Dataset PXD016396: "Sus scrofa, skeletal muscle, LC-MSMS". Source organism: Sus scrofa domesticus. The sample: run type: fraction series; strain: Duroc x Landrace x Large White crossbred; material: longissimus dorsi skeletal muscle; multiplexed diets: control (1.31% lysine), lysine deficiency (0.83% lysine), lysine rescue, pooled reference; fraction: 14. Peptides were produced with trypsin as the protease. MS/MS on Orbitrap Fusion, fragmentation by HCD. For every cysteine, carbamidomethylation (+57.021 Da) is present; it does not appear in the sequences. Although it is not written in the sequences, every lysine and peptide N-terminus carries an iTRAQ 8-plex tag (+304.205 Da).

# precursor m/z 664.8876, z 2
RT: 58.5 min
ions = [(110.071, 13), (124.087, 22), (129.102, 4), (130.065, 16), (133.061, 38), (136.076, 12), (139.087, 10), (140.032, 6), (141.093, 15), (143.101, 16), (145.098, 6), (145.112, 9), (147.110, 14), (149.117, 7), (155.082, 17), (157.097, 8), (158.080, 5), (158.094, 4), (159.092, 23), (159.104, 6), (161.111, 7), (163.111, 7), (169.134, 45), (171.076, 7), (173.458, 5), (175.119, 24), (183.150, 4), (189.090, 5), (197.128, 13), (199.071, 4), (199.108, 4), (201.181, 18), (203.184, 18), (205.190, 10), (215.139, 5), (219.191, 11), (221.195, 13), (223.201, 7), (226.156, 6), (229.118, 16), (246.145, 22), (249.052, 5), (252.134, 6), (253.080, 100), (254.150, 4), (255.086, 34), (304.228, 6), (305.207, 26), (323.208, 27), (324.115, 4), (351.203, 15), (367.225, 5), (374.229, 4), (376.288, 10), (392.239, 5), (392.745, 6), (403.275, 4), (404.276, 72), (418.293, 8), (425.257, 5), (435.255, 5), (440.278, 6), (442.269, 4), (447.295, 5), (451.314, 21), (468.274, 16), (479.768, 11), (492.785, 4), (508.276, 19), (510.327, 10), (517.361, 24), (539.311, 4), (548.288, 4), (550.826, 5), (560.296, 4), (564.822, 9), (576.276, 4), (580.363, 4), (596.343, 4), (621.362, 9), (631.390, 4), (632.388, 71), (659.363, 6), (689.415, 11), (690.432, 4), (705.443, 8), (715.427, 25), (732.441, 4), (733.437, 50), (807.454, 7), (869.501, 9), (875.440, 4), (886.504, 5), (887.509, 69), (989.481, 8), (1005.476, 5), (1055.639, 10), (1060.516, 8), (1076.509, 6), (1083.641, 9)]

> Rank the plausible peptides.
- VLDTPGPVLN, 0.99

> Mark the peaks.
133.061 y1 +N; 246.145 y2 +L; 442.269 y4 +PV; 596.343 y6 +PG; 404.276 b1 +V; 517.361 b2 +L; 632.388 b3 +D; 733.437 b4 +T; 887.509 b6 +PG; 1083.641 b8 +PV; 229.118 y2-NH3; 715.427 b4-H2O; 869.501 b6-H2O; 376.288 a1; 705.443 a4; 1055.639 a8; 252.134 int PGP; 254.150 int GPV; 351.203 int PGPV

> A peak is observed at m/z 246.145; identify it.
The ion observed at m/z 246.145 is y2. It represents the last 2 residues (LN), charge 1+.

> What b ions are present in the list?
b1, b2, b3, b4, b6 and b8.

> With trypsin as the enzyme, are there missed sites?
No missed cleavages.

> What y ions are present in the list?
y1, y2, y4 and y6.